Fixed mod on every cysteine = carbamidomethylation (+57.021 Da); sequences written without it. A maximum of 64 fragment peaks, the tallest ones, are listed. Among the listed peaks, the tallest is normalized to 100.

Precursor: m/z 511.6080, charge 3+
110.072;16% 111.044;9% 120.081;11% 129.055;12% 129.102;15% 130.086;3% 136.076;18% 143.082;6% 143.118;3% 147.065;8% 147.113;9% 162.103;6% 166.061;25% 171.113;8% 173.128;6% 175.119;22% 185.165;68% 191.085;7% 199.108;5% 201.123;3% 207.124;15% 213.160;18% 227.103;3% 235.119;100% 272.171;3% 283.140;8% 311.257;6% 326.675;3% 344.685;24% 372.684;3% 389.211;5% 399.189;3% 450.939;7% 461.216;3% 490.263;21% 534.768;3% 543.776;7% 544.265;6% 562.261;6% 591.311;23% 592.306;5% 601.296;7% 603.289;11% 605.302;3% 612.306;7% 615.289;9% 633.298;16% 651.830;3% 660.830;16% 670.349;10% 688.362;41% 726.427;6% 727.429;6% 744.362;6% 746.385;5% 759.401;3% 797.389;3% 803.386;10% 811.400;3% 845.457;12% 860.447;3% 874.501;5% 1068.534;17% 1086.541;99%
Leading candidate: LVPHPETAPTTVDR
Certainty: 0.99
Chemical formula: C67H109N19O22
Mass error: +1.8 ppm
Species: Homo sapiens
Stretches of unproven order: L1-V2, P5-E6, V12-D13
Explained peaks: 175.119 is y1; 389.211 is y3; 490.263 is y4; 591.311 is y5; 688.362 is y6; 344.685 is y6^2; 759.401 is y7; 860.447 is y8; 1086.541 is y10; 543.776 is y10^2; 612.306 is y11^2; 660.830 is y12^2; 213.160 is b2; 845.457 is b8; 670.349 is y6-H2O; 1068.534 is y10-H2O; 534.768 is y10-H2O^2; 651.830 is y12-H2O^2; 185.165 is a2; 171.113 is PT-CO internal; 173.128 is TV-CO internal; 199.108 is PT internal; 201.123 is TV internal; 207.124 is PH-CO internal; 227.103 is PE internal; 235.119 is PH internal; 399.189 is PETA internal; 461.216 is PHPE internal; 562.261 is PHPET internal; 633.298 is PHPETA internal; 110.072 is Imm-H

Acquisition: Species of origin: Homo sapiens. The data were collected using HCD fragmentation.